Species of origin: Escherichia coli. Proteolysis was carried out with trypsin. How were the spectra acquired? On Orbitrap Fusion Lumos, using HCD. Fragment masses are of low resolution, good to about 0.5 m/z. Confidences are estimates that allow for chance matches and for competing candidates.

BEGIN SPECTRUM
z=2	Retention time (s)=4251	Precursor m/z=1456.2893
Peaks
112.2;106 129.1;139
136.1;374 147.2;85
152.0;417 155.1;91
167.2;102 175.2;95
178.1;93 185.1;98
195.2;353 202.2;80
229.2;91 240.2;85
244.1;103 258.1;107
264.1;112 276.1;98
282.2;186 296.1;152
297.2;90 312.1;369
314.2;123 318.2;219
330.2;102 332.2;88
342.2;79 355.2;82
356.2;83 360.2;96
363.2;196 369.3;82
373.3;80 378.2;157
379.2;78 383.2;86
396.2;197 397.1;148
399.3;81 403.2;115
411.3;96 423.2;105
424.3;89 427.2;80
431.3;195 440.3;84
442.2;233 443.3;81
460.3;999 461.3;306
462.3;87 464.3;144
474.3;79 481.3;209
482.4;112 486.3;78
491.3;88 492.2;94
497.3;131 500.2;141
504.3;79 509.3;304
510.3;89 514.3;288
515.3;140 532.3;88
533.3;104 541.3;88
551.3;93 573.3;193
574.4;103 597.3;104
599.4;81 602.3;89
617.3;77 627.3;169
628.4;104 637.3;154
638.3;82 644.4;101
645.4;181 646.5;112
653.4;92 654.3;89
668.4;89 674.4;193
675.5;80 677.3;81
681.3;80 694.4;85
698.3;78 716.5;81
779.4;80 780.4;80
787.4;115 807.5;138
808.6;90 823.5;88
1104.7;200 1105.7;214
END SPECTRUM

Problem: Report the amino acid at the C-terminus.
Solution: K (lysine).

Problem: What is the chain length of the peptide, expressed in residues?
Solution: 28 residues.

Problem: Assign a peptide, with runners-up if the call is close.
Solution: GHSNIQGLTDLGLLSTSLPGYLTLPSEK (0.90)

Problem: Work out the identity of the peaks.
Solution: 147.2 -> y1; 276.1 -> y2; 363.2 -> y3; 460.3 -> y4; 573.3 -> y5; 674.4 -> y6; 787.4 -> y7; 1104.7 -> y10; 195.2 -> b2; 282.2 -> b3; 396.2 -> b4; 509.3 -> b5; 637.3 -> b6; 694.4 -> b7; 807.5 -> b8; 129.1 -> y1-H2O; 264.1 -> b3-H2O; 378.2 -> b4-H2O; 491.3 -> b5-H2O; 492.2 -> b5-NH3; 677.3 -> b7-NH3; 167.2 -> a2; 779.4 -> a8; 136.1 -> imm Y; 461.3 -> y4 13C; 510.3 -> b5 13C; 638.3 -> b6 13C; 675.5 -> y6 13C; 808.6 -> b8 13C

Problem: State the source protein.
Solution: Formate dehydrogenase, nitrate-inducible, major subunit (fdnG, P24183), residues 447 to 474.